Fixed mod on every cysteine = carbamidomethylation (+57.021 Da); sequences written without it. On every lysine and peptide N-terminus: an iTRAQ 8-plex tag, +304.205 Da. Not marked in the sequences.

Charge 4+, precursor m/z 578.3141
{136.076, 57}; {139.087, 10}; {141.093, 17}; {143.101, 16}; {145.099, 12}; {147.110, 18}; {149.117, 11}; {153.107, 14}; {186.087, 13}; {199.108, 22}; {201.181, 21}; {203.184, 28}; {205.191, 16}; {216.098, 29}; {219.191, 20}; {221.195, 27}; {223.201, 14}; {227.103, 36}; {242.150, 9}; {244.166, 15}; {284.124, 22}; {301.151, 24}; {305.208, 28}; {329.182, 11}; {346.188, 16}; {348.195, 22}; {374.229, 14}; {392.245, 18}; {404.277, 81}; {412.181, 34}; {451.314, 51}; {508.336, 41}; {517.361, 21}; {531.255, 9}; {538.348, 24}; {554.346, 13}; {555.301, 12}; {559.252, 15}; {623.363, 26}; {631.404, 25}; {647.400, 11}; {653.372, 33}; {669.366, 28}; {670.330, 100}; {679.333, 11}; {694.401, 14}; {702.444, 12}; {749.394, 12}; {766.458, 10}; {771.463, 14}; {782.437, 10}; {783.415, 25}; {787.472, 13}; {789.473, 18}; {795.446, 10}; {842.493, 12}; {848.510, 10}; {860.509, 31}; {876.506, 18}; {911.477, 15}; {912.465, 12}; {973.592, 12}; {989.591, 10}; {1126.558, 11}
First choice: SYDLQSQILYTADGK
Estimated confidence: 99%
Molecular formula: C89[13C]14H164N24[15N]2O33
Theoretical neutral mass: 2309.2365 Da
Precursor error: -4.0 ppm
Intensity explained: 29%
Bond coverage: 11 of 14
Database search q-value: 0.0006
Ion assignments:
136.08 → Y immonium
329.18 → LQS internal
392.25 → b(1)
451.31 → y(1)
508.34 → y(2)
555.30 → b(2)
623.36 → y(3)
670.33 → b(3)
694.40 → y(4)
783.42 → b(4)
795.45 → y(5)
911.48 → b(5)
1126.56 → b(7)

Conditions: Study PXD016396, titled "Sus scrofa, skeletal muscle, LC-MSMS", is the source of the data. The sample was obtained from Sus scrofa domesticus. The sample: run type: fraction series; strain: Duroc x Landrace x Large White crossbred; material: longissimus dorsi skeletal muscle; multiplexed diets: control (1.31% lysine), lysine deficiency (0.83% lysine), lysine rescue, pooled reference; fraction: 14. The enzyme used for digestion was trypsin. Instrument used: Orbitrap Fusion. Fragmentation used: HCD.